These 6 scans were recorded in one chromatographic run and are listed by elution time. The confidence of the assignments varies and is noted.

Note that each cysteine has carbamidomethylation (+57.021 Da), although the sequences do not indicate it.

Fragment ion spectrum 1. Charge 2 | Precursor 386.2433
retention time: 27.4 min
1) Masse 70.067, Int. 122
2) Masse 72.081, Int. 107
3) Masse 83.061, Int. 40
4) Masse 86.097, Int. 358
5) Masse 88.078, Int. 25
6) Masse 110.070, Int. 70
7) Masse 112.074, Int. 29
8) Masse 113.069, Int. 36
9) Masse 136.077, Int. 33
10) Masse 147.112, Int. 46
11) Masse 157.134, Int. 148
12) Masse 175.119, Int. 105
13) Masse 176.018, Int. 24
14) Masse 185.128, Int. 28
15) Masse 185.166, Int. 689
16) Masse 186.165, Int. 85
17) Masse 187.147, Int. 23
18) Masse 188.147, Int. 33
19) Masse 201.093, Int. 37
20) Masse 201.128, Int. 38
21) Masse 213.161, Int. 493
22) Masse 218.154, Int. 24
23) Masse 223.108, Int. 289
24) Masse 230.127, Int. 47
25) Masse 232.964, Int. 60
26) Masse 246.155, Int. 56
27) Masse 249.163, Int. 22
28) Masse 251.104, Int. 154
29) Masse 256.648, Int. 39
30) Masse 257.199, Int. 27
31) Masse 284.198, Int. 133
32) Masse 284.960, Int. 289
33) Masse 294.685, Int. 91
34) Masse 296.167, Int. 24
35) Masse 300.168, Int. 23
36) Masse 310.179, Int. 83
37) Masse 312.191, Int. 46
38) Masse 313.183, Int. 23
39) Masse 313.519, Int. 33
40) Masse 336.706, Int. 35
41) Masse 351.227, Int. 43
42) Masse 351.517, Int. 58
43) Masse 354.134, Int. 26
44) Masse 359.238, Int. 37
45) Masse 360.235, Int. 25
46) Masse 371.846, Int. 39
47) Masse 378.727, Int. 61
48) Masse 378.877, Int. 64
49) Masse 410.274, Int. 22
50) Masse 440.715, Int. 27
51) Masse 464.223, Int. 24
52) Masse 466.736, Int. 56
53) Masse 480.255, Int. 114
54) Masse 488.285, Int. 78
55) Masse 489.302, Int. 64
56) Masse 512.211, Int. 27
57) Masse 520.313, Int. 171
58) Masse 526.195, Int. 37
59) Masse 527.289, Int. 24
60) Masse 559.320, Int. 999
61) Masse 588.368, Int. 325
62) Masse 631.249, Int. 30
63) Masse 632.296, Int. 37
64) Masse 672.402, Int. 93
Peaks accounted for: 72.081 Imm-V; 86.097 Imm-L/I; 157.134 IA-CO internal; 175.119 y1; 185.128 IA internal; 185.166 a2; 213.161 b2; 246.155 y2; 284.198 b3; 336.706 y6++; 359.238 y3; 488.285 y4; 559.320 y5; 672.402 y6
Hits:
* VIAEIAR (0.90)
Mass error: +9.1 ppm
Precursor neutral mass: 770.472 Da

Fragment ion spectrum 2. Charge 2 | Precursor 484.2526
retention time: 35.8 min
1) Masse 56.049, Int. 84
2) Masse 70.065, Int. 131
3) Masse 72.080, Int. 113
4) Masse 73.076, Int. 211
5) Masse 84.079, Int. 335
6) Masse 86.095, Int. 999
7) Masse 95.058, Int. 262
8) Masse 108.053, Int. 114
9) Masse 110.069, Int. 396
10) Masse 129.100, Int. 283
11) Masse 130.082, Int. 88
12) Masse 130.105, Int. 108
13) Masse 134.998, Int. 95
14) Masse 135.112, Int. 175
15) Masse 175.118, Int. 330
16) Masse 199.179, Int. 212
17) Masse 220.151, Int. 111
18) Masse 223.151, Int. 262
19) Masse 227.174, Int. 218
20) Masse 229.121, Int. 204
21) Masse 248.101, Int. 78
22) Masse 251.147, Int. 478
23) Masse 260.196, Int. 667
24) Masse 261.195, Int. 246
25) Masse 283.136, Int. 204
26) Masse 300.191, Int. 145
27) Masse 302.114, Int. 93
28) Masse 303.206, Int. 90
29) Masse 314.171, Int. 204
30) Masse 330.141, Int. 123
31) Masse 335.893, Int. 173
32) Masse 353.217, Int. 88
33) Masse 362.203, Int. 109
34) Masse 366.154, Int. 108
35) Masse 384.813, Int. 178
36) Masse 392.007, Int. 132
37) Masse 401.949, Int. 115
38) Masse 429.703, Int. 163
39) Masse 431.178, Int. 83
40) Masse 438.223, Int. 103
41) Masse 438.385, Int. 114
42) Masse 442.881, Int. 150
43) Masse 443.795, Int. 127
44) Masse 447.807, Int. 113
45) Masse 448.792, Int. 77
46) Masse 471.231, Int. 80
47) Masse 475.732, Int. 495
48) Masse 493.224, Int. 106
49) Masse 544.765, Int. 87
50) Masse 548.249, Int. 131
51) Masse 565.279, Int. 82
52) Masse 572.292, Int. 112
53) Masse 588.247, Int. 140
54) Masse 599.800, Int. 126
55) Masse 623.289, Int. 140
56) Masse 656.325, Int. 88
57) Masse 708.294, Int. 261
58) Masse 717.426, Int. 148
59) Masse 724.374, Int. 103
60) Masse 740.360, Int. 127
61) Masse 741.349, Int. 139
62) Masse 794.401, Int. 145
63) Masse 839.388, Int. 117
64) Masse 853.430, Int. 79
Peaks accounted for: 86.095 Imm-L/I; 260.196 y2; 475.732 parent-NH3++; 708.294 b5; 724.374 y5; 839.388 y6
Hits:
* KDWYDIK (0.85)
Mass error: +9.9 ppm
Precursor neutral mass: 966.491 Da

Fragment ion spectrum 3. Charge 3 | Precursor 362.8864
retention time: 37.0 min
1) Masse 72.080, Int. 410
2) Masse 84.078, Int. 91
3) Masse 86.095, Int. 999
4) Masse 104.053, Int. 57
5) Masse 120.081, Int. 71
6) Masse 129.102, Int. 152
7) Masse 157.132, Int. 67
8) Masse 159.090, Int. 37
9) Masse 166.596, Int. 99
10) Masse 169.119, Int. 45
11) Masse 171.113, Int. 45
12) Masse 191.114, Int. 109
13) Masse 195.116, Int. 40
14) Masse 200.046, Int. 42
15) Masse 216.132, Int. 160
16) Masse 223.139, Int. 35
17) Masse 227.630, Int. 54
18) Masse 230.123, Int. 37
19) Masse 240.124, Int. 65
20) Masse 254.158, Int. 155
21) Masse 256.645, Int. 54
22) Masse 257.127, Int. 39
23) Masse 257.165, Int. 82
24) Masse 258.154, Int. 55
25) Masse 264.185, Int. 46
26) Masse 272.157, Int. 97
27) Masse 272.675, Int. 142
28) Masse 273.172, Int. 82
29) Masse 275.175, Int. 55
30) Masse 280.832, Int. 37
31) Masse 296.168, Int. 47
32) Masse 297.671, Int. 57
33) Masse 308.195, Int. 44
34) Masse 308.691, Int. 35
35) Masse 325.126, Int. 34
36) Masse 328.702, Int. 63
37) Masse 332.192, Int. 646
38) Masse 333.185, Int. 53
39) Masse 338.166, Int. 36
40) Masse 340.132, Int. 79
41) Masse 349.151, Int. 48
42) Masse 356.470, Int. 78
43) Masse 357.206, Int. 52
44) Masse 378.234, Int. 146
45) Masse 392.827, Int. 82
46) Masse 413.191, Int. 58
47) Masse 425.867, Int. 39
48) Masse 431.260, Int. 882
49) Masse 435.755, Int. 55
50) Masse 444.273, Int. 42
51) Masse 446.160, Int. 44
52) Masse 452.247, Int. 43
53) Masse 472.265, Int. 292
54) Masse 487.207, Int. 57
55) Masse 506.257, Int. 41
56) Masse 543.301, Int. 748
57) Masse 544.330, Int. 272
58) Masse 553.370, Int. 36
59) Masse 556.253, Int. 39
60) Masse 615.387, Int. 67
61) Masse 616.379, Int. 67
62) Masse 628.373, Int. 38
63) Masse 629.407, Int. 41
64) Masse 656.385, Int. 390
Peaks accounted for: 72.080 Imm-V; 86.095 Imm-L/I; 120.081 Imm-F; 129.102 y1-H2O; 216.132 y5++; 227.630 b4-H2O++; 254.158 b2; 272.157 b5++; 272.675 y6++; 275.175 y3; 308.195 y7++; 328.702 b6++; 332.192 y4; 357.206 parent-NH3+++; 378.234 b7++; 431.260 y5; 444.273 a4; 472.265 b4; 543.301 b5; 615.387 y7; 656.385 b6
Hits:
* RPFAAIVGGAK (0.99)
Mass error: +2.6 ppm
Precursor neutral mass: 1085.637 Da

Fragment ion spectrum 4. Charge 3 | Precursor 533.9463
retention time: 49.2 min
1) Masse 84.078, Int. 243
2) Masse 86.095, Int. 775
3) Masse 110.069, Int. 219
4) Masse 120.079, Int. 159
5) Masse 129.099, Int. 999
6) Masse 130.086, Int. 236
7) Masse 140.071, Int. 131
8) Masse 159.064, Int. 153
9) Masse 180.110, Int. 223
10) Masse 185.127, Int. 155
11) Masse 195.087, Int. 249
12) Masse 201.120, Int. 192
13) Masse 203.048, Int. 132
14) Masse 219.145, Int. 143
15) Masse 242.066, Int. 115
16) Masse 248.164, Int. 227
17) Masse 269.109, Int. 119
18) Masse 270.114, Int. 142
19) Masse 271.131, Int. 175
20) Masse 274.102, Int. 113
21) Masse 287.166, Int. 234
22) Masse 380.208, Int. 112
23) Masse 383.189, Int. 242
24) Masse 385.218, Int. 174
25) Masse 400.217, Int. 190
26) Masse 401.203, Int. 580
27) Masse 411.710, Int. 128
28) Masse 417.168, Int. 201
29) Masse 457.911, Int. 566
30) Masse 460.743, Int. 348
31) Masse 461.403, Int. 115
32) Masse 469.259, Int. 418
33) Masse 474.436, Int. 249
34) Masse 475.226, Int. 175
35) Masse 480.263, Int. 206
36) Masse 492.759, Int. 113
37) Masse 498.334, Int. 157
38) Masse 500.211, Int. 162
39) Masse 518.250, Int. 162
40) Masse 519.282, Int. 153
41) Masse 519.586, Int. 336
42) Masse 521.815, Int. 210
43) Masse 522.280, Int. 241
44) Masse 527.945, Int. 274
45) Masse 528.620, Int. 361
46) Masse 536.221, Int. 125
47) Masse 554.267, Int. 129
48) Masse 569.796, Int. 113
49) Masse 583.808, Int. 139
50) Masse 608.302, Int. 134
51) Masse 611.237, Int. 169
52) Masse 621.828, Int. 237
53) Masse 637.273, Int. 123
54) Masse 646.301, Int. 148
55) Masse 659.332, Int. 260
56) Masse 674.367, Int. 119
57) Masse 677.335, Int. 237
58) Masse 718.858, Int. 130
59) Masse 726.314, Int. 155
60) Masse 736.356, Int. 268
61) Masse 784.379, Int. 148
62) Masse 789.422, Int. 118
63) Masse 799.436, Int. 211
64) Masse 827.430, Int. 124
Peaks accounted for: 86.095 Imm-L/I; 110.069 Imm-H; 120.079 Imm-F; 130.086 y1-NH3; 201.120 a2; 248.164 y2; 385.218 b3; 401.203 y6++; 457.911 y11+++; 519.282 b9++; 527.945 parent-H2O+++; 583.808 b10++; 608.302 y10++; 718.858 b12-NH3++; 799.436 b7
Hits:
* IDRPGLFHTEWTK (0.90)
Mass error: -2.2 ppm
Precursor neutral mass: 1598.817 Da

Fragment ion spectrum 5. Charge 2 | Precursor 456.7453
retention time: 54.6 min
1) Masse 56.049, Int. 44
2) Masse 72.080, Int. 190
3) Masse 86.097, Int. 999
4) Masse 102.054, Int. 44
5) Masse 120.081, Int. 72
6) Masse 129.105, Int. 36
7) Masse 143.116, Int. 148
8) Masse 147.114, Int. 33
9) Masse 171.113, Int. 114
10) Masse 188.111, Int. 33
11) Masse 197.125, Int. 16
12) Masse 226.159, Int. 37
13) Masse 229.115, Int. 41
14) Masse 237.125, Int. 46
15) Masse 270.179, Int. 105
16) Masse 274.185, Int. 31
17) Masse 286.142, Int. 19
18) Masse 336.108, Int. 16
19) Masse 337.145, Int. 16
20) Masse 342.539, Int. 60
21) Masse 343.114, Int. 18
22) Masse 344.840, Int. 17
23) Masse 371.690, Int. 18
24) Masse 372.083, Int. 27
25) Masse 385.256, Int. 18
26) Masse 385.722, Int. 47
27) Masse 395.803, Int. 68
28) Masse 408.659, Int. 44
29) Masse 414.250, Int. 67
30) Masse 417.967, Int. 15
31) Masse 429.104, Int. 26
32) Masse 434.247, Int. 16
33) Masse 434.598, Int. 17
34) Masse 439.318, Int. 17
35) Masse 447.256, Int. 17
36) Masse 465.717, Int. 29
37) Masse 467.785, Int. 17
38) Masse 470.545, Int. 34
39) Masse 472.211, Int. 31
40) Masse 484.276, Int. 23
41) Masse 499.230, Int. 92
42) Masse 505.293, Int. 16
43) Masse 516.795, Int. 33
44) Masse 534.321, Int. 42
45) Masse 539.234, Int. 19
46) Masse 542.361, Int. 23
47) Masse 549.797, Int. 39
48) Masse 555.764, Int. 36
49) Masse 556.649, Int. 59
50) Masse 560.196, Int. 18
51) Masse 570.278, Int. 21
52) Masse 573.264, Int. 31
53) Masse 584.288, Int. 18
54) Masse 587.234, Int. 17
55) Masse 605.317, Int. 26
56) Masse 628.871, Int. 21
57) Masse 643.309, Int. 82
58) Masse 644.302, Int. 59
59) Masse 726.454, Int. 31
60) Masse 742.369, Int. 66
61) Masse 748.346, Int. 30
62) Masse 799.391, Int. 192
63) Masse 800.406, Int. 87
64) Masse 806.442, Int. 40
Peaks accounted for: 72.080 Imm-V; 86.097 Imm-L/I; 120.081 Imm-F; 143.116 a2; 147.114 y1; 171.113 b2; 270.179 b3; 371.690 y6++; 643.309 y5; 742.369 y6; 799.391 y7
Hits:
* IGVADYFK (0.75)
Precursor neutral mass: 911.476 Da

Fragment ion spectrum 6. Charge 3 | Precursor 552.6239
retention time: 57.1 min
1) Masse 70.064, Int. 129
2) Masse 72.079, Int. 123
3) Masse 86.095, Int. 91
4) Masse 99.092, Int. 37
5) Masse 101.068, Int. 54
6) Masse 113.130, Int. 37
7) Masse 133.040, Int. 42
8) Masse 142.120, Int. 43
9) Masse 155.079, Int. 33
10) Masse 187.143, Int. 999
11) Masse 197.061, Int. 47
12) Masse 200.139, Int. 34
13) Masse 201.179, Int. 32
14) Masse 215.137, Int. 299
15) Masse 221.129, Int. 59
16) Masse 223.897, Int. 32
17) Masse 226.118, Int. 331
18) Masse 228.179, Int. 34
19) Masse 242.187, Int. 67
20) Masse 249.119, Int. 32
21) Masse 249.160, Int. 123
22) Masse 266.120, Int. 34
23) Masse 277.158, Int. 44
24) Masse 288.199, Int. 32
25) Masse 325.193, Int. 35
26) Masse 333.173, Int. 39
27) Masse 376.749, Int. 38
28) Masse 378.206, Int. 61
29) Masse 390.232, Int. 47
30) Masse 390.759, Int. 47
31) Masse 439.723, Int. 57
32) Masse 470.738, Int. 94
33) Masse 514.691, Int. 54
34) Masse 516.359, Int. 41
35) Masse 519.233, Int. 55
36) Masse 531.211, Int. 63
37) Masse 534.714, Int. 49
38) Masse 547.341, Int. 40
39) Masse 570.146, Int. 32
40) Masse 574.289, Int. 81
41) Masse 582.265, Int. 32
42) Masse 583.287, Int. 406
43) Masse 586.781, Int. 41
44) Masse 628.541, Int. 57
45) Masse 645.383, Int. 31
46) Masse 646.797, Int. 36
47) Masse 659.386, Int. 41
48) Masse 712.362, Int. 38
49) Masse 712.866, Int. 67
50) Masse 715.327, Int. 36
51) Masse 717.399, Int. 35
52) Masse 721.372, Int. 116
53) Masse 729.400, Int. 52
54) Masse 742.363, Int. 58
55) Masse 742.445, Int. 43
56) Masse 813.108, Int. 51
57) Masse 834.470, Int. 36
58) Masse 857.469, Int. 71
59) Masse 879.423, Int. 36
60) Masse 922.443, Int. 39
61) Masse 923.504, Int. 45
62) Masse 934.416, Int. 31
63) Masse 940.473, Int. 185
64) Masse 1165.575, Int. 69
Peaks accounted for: 70.064 Imm-P; 86.095 Imm-L/I; 187.143 a2; 215.137 b2; 226.118 PQ internal; 378.206 b3; 470.738 y8++; 574.289 y10-H2O++; 583.287 y10++; 712.362 y12-H2O++; 712.866 y12-NH3++; 721.372 y12++; 742.363 y6; 922.443 y8-H2O; 940.473 y8; 1165.575 y10
Hits:
* TIYIPQPTWGNHTK (0.90)
Mass error: +1.9 ppm
Precursor neutral mass: 1654.850 Da

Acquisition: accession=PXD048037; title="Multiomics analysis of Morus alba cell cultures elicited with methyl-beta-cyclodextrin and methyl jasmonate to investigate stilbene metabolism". Organism of origin: Morus alba. Recorded for this sample: material: suspension culture cells; extract: total protein, phenol extraction, tryptic digest; time: 48 h. Peptides were generated by digestion with trypsin. Acquired on 6550 iFunnel Q-TOF LC/MS with CID.